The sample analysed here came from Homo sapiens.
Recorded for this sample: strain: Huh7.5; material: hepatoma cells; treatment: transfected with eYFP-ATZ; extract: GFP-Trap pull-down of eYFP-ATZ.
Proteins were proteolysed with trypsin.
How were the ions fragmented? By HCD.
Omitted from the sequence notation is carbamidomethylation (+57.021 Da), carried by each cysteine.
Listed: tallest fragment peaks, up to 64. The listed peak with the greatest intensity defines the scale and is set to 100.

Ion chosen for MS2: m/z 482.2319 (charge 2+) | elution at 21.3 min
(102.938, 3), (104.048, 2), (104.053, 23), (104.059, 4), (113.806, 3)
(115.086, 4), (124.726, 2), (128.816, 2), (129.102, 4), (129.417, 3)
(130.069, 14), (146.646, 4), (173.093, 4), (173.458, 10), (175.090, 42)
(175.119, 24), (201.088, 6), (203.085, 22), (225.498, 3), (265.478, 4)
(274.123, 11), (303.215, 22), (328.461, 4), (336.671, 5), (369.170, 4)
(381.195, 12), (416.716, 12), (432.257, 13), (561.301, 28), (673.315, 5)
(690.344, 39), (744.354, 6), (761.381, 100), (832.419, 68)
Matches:
1. MAAEEEKR (confidence 0.99)
Elemental formula: C38H66N12O15S
Monoisotopic mass: 962.4491 Da
Precursor mass error: +0.1 ppm
Backbone bonds with an ion: 7 of 7
Source protein: Adenylosuccinate lyase (ADSL, P30566)
Location: 76-83
Species: Homo sapiens
Annotation: 104.053 Imm-M, 173.093 int. AE-CO, 175.090 a2, 175.119 y1, 201.088 int. AE, 203.085 b2, 274.123 b3, 303.215 y2, 336.671 y5-H2O^2, 381.195 y6^2, 416.716 y7^2, 432.257 y3, 561.301 y4, 673.315 y5-NH3, 690.344 y5, 744.354 y6-NH3, 761.381 y6, 832.419 y7